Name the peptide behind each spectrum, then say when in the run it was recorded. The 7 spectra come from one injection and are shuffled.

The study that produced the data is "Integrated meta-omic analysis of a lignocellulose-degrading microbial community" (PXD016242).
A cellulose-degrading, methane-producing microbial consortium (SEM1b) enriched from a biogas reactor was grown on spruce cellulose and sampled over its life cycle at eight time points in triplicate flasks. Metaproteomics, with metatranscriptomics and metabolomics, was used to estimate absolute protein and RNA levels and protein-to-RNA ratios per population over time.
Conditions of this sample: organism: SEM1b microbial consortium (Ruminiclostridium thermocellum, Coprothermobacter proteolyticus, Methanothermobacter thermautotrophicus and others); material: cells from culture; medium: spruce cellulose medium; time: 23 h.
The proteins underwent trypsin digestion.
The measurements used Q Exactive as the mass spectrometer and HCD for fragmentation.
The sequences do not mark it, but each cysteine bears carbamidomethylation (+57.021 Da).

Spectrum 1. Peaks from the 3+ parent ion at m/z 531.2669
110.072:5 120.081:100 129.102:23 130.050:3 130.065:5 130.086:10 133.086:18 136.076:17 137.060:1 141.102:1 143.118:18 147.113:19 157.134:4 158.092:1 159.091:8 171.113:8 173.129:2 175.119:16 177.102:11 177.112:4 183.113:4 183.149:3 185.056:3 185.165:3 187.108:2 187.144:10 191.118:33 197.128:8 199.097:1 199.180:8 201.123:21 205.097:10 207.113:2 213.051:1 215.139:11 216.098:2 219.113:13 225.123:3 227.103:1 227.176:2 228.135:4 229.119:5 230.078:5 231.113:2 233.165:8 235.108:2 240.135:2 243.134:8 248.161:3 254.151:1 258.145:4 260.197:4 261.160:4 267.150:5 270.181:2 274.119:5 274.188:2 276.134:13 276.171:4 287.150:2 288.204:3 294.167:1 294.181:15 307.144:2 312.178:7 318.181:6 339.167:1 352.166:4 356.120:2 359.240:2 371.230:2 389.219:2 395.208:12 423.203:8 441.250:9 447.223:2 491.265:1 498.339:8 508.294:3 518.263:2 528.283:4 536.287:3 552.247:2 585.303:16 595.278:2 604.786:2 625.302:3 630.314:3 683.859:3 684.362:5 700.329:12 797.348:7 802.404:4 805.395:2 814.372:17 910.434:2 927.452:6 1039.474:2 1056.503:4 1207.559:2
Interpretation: AFGFIELNDGSFFK (prob. 99%)
Fragment annotation: imm F = 120.08; a2 = 191.12; y1-H2O = 129.10; y1 = 147.11; y7 = 814.37; y5 = 585.30; y2 = 294.18; b3 = 276.13; b2 = 219.11; y6 = 700.33; a4 = 395.21; internal-IE-CO = 215.14; internal-FG-CO = 177.10; y1-NH3 = 130.09; internal-FG = 205.10; y3 = 441.25; internal-IE = 243.13; internal-FI-CO = 233.17; b4 = 423.20; y7-NH3 = 797.35; y8 = 927.45; internal-GFI = 318.18; internal-ND = 230.08; internal-LN = 228.14; y9 = 1056.50; internal-FI = 261.16; y2-H2O = 276.17; internal-FGF = 352.17; y4 = 528.28; b5 = 536.29; a5 = 508.29; internal-IE-H2O = 225.12; internal-GFIE = 447.22; internal-SF-CO = 207.11; y9-NH3 = 1039.47; y8-NH3 = 910.43; internal-SF = 235.11
Recorded at 60.3 min

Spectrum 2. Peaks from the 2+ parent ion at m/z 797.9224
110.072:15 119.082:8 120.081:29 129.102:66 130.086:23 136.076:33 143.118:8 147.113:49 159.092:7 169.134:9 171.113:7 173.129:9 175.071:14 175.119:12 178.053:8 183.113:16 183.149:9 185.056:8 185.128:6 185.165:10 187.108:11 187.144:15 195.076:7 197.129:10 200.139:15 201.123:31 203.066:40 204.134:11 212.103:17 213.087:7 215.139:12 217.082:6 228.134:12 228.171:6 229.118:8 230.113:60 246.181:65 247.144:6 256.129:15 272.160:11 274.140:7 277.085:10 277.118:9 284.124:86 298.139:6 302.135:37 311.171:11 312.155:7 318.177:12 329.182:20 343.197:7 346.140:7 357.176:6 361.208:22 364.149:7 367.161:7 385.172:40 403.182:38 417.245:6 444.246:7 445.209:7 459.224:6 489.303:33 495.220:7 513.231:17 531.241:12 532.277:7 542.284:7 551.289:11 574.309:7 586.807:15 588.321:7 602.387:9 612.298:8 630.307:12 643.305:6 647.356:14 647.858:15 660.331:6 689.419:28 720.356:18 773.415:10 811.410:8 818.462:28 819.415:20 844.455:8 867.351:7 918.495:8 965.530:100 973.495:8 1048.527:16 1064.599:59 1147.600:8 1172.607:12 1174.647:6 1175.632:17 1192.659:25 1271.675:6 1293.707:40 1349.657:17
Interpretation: DSVTQVFESIKDVK (prob. 99%)
Fragment annotation: y8 = 965.53; b3-H2O = 284.12; y1-H2O = 129.10; y2 = 246.18; internal-TQ = 230.11; y9 = 1064.60; y1 = 147.11; y11 = 1293.71; b2 = 203.07; b4-H2O = 385.17; b4 = 403.18; b3 = 302.14; y4 = 489.30; internal-VT = 201.12; imm F = 120.08; y6 = 689.42; y7 = 818.46; y10 = 1192.66; y1-NH3 = 130.09; y3 = 361.21; internal-VTQ = 329.18; y10-NH3 = 1175.63; b5-H2O = 513.23; b12 = 1349.66; internal-TQ-H2O = 212.10; internal-VT-H2O = 183.11; internal-QV-CO = 200.14; y11(2+) iso1 = 647.86; a2 = 175.07; y11(2+) = 647.36; b6 = 630.31; b5 = 531.24; internal-QV = 228.13; internal-SV = 187.11; internal-VTQ-H2O = 311.17; internal-FE = 277.12; y5 = 602.39; internal-VT-CO = 173.13; b6-H2O = 612.30; b2-H2O = 185.06; internal-FES = 364.15; y10-NH3(2+) = 588.32; internal-SIKD = 444.25; internal-FES-H2O = 346.14; y3-H2O = 343.20; a3 = 274.14; y10-H2O = 1174.65; y2-H2O = 228.17; internal-ES = 217.08; internal-VF = 247.14
Recorded at 42.7 min

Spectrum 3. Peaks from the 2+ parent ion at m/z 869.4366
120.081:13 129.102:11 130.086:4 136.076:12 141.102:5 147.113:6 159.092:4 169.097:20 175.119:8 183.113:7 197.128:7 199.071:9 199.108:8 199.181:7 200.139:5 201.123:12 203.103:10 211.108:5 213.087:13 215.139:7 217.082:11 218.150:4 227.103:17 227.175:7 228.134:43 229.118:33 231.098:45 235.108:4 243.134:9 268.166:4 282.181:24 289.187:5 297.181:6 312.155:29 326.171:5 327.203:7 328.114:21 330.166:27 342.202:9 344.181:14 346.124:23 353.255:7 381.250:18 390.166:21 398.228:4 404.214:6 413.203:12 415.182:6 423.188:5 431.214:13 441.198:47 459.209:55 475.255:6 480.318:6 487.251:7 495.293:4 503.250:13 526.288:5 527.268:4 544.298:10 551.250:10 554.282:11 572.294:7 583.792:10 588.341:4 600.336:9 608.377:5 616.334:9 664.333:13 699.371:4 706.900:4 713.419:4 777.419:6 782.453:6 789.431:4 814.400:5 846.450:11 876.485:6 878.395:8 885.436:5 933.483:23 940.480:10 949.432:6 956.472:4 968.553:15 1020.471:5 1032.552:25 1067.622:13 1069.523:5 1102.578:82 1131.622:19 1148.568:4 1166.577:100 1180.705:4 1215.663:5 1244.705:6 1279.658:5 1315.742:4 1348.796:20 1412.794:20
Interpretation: LDTEIPEYILM[+15.9949]DAAK (prob. 99%)
Fragment annotation: y10 = 1166.58; y10-CH4SO = 1102.58; b4 = 459.21; b4-H2O = 441.20; b2 = 229.12; b3-H2O = 312.16; b3 = 330.17; internal-DTE = 346.12; internal-DTE-H2O = 328.11; internal-PEY = 390.17; internal-TEI = 344.18; y6 = 664.33; internal-IPEY = 503.25; a4 = 431.21; a2 = 201.12; imm Y = 136.08; b5-H2O = 554.28; y1-H2O = 129.10; y5 = 551.25; a5 = 544.30; y8 = 940.48; y10(2+) = 583.79; y6-CH4SO = 600.34; internal-PEYIL = 616.33; y5-CH4SO = 487.25; b5 = 572.29; y1 = 147.11; y4 = 404.21; y7 = 777.42; y8-CH4SO = 876.49; y2-H2O = 200.14; y11 = 1279.66; y9 = 1069.52; y11-CH4SO = 1215.66; b2-H2O = 211.11; internal-TEI-H2O = 326.17; y3 = 289.19; y7-CH4SO = 713.42; y1-NH3 = 130.09; y2 = 218.15; y10-H2O = 1148.57
Looks chimeric with: INVPAIVVSGGPM[+15.9949]LSLR (2+, m/z 870.00): y1 = 175.12; b2 = 228.13; b3 = 327.20; b5 = 495.29; b6 = 608.38; y7 = 789.43; y8 = 846.45; y9 = 933.48; y10 = 1032.55; y11 = 1131.62; y12 = 1244.71; y13 = 1315.74; y14 = 1412.79
Recorded at 51.8 min

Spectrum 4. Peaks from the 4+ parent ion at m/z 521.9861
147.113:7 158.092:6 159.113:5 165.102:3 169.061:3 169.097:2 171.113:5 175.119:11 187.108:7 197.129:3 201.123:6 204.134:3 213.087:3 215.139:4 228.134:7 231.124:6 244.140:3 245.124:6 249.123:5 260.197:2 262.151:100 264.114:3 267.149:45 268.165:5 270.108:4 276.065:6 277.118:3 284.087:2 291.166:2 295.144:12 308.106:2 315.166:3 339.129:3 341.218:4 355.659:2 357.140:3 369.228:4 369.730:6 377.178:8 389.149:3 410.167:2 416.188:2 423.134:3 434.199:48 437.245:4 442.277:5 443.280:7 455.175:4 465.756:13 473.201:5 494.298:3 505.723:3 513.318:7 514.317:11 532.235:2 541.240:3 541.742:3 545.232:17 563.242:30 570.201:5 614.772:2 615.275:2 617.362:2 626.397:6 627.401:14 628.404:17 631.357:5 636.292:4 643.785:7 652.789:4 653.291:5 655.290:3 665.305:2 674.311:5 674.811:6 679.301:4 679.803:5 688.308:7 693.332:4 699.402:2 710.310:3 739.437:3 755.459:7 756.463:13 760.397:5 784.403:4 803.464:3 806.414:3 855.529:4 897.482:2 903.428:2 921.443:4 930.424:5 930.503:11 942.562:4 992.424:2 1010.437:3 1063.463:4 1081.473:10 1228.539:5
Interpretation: FFCDIKHPDGSAFEGDSR (prob. 99%)
Fragment annotation: y2 = 262.15; y4 = 434.20; a2 = 267.15; y5 = 563.24; y5-H2O = 545.23; b2 = 295.14; y1 = 175.12; y3 = 377.18; b11-H2O(2+) = 643.79; b12(2+) = 688.31; y2-NH3 = 245.12; y1-NH3 = 158.09; internal-CD = 276.07; b11(2+) iso1 = 653.29; b4 = 570.20; b7-H2O = 930.42; b12-H2O(2+) iso1 = 679.80; internal-FE-CO = 249.12; b12-H2O(2+) = 679.30; b3 = 455.18; internal-PDG = 270.11; b11(2+) = 652.79; y6 = 710.31; internal-FE = 277.12; internal-FCD = 423.13; y2-H2O = 244.14; internal-PD = 213.09; internal-CDI = 389.15; internal-PDGS = 357.14; y4-H2O = 416.19; internal-FC = 308.11; y6(2+) = 355.66
Recorded at 26.4 min

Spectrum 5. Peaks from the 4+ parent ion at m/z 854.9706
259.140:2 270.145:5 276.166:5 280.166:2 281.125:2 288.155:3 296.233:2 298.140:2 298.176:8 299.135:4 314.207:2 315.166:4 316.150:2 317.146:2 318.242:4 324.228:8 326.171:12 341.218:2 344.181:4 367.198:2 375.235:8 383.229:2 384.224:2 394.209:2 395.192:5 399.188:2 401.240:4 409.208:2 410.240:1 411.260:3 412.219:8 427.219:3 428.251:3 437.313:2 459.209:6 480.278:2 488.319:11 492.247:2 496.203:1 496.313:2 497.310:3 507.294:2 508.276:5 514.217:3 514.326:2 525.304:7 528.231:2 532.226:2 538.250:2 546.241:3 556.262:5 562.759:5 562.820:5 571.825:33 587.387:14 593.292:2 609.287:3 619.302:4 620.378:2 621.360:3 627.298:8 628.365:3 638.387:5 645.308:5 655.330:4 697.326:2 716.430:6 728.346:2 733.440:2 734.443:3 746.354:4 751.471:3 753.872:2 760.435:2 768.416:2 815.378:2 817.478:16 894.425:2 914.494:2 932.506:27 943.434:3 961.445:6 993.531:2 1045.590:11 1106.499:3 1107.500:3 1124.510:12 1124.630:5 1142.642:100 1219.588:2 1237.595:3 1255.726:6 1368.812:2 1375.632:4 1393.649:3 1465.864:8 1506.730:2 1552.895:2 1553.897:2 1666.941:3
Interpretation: TEIDSVTSQYLSSILINSPLIPLDTEVIVTR (prob. 99%)
Fragment annotation: y10 = 1142.64; y10(2+) = 571.83; y8 = 932.51; y7 = 817.48; y5 = 587.39; b10 = 1124.51; b3-H2O = 326.17; y4 = 488.32; y9 = 1045.59; internal-SPL = 298.18; y13 = 1465.86; internal-INSP = 412.22; y3 = 375.24; b6-H2O = 627.30; internal-PLI = 324.23; y11 = 1255.73; y6 = 716.43; b9 = 961.45; b4 = 459.21; y10-H2O = 1124.63; internal-SVT-H2O = 270.15; y2 = 276.17; b6 = 645.31; y10-H2O(2+) = 562.82; internal-PLDTE = 556.26; b3 = 344.18; b7 = 746.35; internal-PLDTEV = 655.33; internal-INS = 315.17; internal-NSP = 299.14; internal-LSSI = 401.24; b9-H2O = 943.43; y15 = 1666.94; b5 = 546.24; b11 = 1237.60; b13-H2O = 1393.65; internal-SVT = 288.16; y11(2+) = 628.37; internal-SPLI = 411.26; b10-H2O iso1 = 1107.50; internal-PLDT = 427.22; internal-LINS = 428.25; b10-H2O = 1106.50; b7-H2O = 728.35; internal-LIN = 341.22; internal-SIL = 314.21; y14 iso1 = 1553.90; y13(2+) = 733.44; y8-H2O = 914.49; y2-NH3 = 259.14; internal-SPL-H2O = 280.17; b8-H2O = 815.38; b11-H2O = 1219.59; internal-IDS = 316.15; y14 = 1552.90; b5-H2O = 528.23; y12 = 1368.81; internal-IDS-H2O = 298.14; internal-TSQ = 317.15; internal-NSP-H2O = 281.13; internal-LIPL = 437.31; internal-SQYL = 492.25; b14-H2O = 1506.73
Recorded at 81.1 min

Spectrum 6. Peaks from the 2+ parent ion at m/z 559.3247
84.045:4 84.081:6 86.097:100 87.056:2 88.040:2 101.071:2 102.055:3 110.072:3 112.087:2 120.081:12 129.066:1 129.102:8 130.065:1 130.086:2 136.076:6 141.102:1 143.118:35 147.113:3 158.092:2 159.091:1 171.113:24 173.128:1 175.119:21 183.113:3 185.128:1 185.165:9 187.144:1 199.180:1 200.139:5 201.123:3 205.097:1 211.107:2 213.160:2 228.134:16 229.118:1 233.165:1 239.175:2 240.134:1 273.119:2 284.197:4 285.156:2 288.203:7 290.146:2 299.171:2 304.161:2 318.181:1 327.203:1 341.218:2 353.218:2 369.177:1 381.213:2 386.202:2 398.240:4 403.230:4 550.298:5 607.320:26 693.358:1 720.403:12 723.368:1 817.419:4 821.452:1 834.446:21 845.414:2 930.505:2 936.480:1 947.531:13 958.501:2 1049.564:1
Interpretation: AVINLGFIDR (prob. 99%)
Fragment annotation: imm L/I = 86.10; a2 = 143.12; y5 = 607.32; b2 = 171.11; y7 = 834.45; y1 = 175.12; internal-IN = 228.13; y8 = 947.53; imm F = 120.08; y6 = 720.40; internal-VI-CO = 185.17; internal-IN-CO = 200.14; y4 = 550.30; y3 = 403.23; b4 = 398.24; b3 = 284.20; y7-NH3 = 817.42; internal-ID-CO = 201.12; internal-VI = 213.16; y8-NH3 = 930.51; y2 = 290.15; internal-INL = 341.22; y2-NH3 = 273.12; imm D = 88.04; imm N = 87.06; y1-NH3 = 158.09; y3-NH3 = 386.20; imm R-NH3 = 112.09; b4-NH3 = 381.21; internal-NLG = 285.16; y5(2+) = 304.16; internal-VIN = 327.20; internal-ID = 229.12; internal-LGF = 318.18; internal-GF = 205.10
Recorded at 45.3 min

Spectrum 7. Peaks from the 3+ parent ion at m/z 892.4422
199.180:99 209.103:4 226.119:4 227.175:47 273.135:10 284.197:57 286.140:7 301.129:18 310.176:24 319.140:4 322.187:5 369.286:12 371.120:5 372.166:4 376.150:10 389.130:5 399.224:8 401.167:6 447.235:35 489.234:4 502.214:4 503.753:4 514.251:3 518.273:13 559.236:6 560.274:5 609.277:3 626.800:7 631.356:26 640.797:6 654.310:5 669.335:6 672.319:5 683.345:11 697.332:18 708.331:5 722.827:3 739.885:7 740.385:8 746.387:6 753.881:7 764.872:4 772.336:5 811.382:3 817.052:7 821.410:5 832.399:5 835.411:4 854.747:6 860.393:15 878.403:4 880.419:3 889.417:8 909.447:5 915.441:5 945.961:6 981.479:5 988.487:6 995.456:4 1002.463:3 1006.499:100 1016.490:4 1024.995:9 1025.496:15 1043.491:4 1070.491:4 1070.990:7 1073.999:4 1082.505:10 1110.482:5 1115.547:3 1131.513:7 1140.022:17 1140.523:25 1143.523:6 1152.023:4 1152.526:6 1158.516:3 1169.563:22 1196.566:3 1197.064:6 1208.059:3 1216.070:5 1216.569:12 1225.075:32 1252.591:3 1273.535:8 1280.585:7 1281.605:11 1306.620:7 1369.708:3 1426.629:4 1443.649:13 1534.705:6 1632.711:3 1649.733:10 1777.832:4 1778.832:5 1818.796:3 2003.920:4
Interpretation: ILGLDDSALKDNNHYPYDLAHYK (prob. 99%)
Fragment annotation: y8 = 1006.50; a2 = 199.18; b3 = 284.20; b2 = 227.18; y3 = 447.24; y21(2+) = 1225.08; y5 = 631.36; y19(2+) iso1 = 1140.52; y2 = 310.18; y9 = 1169.56; internal-HY = 301.13; internal-PYDLAH = 697.33; y19(2+) = 1140.02; y17(2+) iso1 = 1025.50; y4 = 518.27; y21-NH3(2+) = 1216.57; y22(2+) = 1281.61; y18(2+) = 1082.51; internal-PYD = 376.15; internal-HY-CO = 273.14; y13 = 1649.73; y17(2+) = 1025.00; y14(2+) = 889.42; internal-LGLD = 399.22; y19-NH3(2+) = 1131.51; internal-GLD = 286.14; b14(2+) = 753.88; y21(3+) = 817.05; y10 = 1306.62; y9-NH3 = 1152.53; y12 = 1534.71; internal-GLDD = 401.17; y6 = 746.39; y20(2+) iso1 = 1197.06; y15(2+) = 945.96; y22(3+) = 854.75; y8-H2O = 988.49; internal-PYDLA = 560.27; y7 = 909.45; y16(2+) = 981.48; y14 iso1 = 1778.83; internal-DDSA = 389.13; internal-LAH = 322.19; y21-H2O(2+) = 1216.07; y8(2+) = 503.75; y17-NH3(2+) = 1016.49; y18-NH3(2+) = 1074.00; internal-AH = 209.10; b15(2+) = 835.41; internal-PYDL = 489.23; y14 = 1777.83; internal-AHY = 372.17; b13 = 1369.71; y13-NH3 = 1632.71; y20(2+) = 1196.57; y14-H2O(2+) = 880.42
Recorded at 38.1 min